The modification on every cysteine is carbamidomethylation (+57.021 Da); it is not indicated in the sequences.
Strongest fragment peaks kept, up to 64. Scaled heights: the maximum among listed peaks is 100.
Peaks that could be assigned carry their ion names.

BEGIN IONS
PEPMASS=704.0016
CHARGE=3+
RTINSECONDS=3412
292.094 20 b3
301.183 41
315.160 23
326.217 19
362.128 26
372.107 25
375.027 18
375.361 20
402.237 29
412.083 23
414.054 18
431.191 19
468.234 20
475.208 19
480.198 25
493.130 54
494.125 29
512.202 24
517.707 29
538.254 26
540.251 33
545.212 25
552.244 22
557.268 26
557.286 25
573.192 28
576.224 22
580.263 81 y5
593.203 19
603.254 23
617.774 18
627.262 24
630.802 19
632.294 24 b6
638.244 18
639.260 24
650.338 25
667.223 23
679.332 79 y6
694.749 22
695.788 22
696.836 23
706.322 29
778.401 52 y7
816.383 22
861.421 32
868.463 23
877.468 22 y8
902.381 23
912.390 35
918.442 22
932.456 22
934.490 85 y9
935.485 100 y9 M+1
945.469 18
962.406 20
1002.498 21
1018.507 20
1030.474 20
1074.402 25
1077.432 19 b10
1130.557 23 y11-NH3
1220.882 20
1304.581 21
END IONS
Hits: {"GM[Oxidation]SLNLESDNVGVVVFGNDK": 0.90}
Mods: oxidation on M2
Elemental formula: C89H144N24O33S
Theoretical neutral mass: 2109.0048 Da
Intensity explained: 28%
Precursor neutral mass: 2108.983 Da

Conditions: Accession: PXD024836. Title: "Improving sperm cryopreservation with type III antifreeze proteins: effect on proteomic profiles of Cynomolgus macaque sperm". Recorded for this sample: organism: Macaca fascicularis; material: sperm. Proteolytic enzyme: trypsin. MS instrument: timsTOF Pro.